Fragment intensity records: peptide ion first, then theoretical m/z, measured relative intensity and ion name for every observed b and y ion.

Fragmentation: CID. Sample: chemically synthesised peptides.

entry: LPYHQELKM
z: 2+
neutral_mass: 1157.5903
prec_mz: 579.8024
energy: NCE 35
mz_array: [211.144, 256.137, 278.153, 320.166, 374.207, 384.687, 391.237, 393.202, 441.229, 474.734, 505.277, 511.266, 520.280, 523.260, 639.325, 648.339, 768.367, 785.397, 881.452, 948.461, 1009.547, 1045.514]
intensity_array: [4, 1, 15, 1, 5, 4, 19, 6, 4, 33, 59, 9, 4, 100, 7, 10, 46, 20, 88, 18, 6, 5]
ion: ["b2", "b4++", "y2", "b5++", "b3", "b6++", "y3", "y6++", "b7++", "y7++", "b8++", "b4", "y4", "y8++", "b5", "y5", "b6", "y6", "b7", "y7", "b8", "y8"]

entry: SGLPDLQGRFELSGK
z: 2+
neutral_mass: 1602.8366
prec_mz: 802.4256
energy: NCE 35
mz_array: [258.145, 291.166, 355.198, 404.250, 447.246, 470.225, 511.275, 533.293, 567.817, 583.309, 600.804, 625.330, 657.346, 673.857, 680.361, 700.862, 711.367, 729.373, 730.399, 758.910, 768.389, 836.462, 893.484, 924.490, 1021.543, 1071.558, 1134.627, 1200.601, 1249.654, 1313.685, 1346.706, 1400.717, 1457.738, 1459.790]
intensity_array: [1, 6, 1, 7, 1, 1, 1, 2, 28, 2, 2, 2, 2, 100, 4, 1, 1, 2, 10, 2, 1, 2, 17, 4, 10, 3, 11, 16, 3, 13, 12, 6, 4, 1]
ion: ["b3", "y3", "b4", "y4", "y8++", "b5", "y9++", "y5", "y10++", "b6", "b11++", "y11++", "b12++", "y12++", "y6", "b13++", "b7", "b14++", "y13++", "y14++", "b8", "y7", "y8", "b9", "y9", "b10", "y10", "b11", "y11", "b12", "y12", "b13", "b14", "y13"]

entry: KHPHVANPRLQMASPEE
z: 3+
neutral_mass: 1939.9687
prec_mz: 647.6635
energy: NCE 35
mz_array: [266.161, 277.103, 300.174, 363.214, 374.156, 441.241, 461.188, 500.273, 519.291, 532.225, 575.833, 579.285, 663.265, 670.378, 705.383, 721.359, 740.901, 784.417, 784.421, 789.888, 791.324, 832.944, 838.415, 881.474, 897.465, 904.408, 906.944, 1037.575, 1060.509, 1150.659, 1157.562, 1271.605, 1480.795, 1578.769]
intensity_array: [2, 2, 1, 1, 29, 1, 13, 5, 4, 4, 5, 4, 3, 2, 11, 2, 39, 100, 100, 2, 2, 6, 7, 3, 71, 1, 23, 1, 2, 1, 1, 1, 1, 1]
ion: ["b2", "y2", "b5++", "b3", "y3", "b8++", "y4", "b4", "b9++", "y5", "b10++", "y10++", "y6", "b6", "b12++", "y13++", "b13++", "b14++", "b7", "y14++", "y7", "b15++", "y15++", "b8", "b16++", "y8", "y16++", "b9", "y9", "b10", "y10", "y11", "b13", "y14"]